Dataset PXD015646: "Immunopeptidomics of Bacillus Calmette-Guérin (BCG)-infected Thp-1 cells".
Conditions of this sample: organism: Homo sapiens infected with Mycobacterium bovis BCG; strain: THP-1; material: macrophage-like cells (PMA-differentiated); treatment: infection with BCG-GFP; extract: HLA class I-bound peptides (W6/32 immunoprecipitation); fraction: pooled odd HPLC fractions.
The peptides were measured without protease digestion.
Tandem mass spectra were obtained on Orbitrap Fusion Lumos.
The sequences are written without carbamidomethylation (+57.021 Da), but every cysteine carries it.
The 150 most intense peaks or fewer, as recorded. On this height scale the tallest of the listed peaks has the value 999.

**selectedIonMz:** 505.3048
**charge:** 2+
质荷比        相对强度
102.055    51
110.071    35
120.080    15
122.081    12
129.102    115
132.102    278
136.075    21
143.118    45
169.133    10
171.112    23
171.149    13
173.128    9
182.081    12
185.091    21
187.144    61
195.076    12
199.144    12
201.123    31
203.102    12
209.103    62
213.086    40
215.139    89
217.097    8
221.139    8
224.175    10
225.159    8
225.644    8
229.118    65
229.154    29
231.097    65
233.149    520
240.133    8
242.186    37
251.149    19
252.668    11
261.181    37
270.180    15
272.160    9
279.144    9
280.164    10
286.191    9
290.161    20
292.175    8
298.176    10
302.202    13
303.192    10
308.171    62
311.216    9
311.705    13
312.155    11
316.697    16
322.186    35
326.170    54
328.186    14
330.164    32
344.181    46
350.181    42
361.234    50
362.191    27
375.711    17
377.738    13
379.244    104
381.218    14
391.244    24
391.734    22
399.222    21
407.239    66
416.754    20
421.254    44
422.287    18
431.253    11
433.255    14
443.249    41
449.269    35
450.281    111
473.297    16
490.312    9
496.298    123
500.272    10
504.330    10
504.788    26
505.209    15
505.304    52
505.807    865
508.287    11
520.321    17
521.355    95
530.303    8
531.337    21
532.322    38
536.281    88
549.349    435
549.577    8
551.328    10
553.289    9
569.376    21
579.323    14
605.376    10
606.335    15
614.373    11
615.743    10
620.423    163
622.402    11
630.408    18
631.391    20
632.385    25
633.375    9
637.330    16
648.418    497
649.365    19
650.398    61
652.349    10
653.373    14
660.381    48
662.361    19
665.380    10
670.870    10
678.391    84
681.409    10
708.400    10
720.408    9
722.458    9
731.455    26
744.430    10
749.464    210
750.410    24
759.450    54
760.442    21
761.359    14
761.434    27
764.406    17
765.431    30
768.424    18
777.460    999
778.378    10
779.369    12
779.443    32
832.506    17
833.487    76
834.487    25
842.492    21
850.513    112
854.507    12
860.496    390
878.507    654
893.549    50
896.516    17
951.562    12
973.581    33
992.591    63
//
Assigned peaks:
132.102: y(1) +L
233.149: y(2) +T
362.191: y(3) +E
768.424: y(7)
242.186: b(2) +KL
379.244: b(3) +H
450.281: b(4) +A
225.644: b(4)^2
549.349: b(5) +V
648.418: b(6) +V
777.460: b(7) +E
878.507: b(8) +T
215.139: y(2)-H2O
344.181: y(3)-H2O
443.249: y(4)-H2O
750.410: y(7)-H2O
375.711: y(7)-H2O^2
224.175: b(2)-H2O
225.159: b(2)-NH3
361.234: b(3)-H2O
433.255: b(4)-NH3
531.337: b(5)-H2O
532.322: b(5)-NH3
630.408: b(6)-H2O
631.391: b(6)-NH3
759.450: b(7)-H2O
860.496: b(8)-H2O
422.287: a(4)
521.355: a(5)
620.423: a(6)
749.464: a(7)
850.513: a(8)
496.298: precursor-H2O^2
505.304: precursor^2
143.118: AV-CO internal
171.112: AV internal
171.149: VV-CO internal
199.144: VV internal
201.123: VE-CO internal
203.102: ET-CO internal
209.103: HA internal
213.086: ET-H2O internal
229.118: VE internal
231.097: ET internal
251.149: LH internal
270.180: AVV internal
308.171: HAV internal
312.155: VET-H2O internal
322.186: LHA internal
328.186: VVE internal
330.164: VET internal
399.222: AVVE internal
407.239: HAVV internal
421.254: LHAV internal
102.055: immonium E
110.071: immonium H
Top candidate: KLHAVVETL
Confidence: 0.99
Modifications: none
Theoretical neutral mass: 1008.5968 Da
Mass error: -1.7 ppm
Bonds covered: 7 of 8
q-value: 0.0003
Neutral mass: 1008.595 Da